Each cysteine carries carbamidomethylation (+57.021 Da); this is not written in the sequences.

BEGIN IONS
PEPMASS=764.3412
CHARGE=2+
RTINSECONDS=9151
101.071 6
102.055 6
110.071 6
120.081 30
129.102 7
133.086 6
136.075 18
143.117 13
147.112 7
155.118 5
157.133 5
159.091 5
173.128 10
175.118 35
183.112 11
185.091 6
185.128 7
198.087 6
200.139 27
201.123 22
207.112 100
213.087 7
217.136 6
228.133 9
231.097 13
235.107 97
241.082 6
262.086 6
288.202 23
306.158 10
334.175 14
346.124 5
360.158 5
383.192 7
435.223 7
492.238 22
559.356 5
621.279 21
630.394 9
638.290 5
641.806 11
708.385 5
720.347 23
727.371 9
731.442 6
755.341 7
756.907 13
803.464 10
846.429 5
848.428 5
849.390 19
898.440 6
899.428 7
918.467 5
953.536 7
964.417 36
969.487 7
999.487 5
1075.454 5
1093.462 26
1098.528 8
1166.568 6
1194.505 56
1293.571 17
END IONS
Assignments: y1 (175.12), y2 (306.16), y3 (492.24), y4 (621.28), y5 (720.35), y6 (849.39), y7 (964.42), y8 (1093.46), y9 (1194.51), y10 (1293.57), b2 (235.11), b3 (334.18), b4 (435.22), y8-H2O (1075.45), y10-H2O++ (638.29), a2 (207.11), parent-H2O++ (755.34), internal VT-CO (173.13), internal VT-H2O (183.11), internal VT (201.12), internal TE-H2O (213.09), internal TE (231.10), internal TED (346.12), immonium E (102.06), immonium F (120.08), immonium W (159.09)
Match: SFVTEDEVEWMR
Match confidence: 99%
Could also be: n/a
Elemental formula: C67H98N16O23S
Theoretical neutral mass: 1526.6711 Da
Mass error: -2.2 ppm
Intensity explained: 66%
Bonds covered: 10 of 11
Protein: Small ribosomal subunit protein uS9m (MRPS9, P82933)
Location: 354-365
Organism: Homo sapiens

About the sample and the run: Organism: Homo sapiens. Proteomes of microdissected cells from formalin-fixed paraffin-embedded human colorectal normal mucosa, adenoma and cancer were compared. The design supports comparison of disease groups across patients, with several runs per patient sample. The spectra were recorded with HCD fragmentation.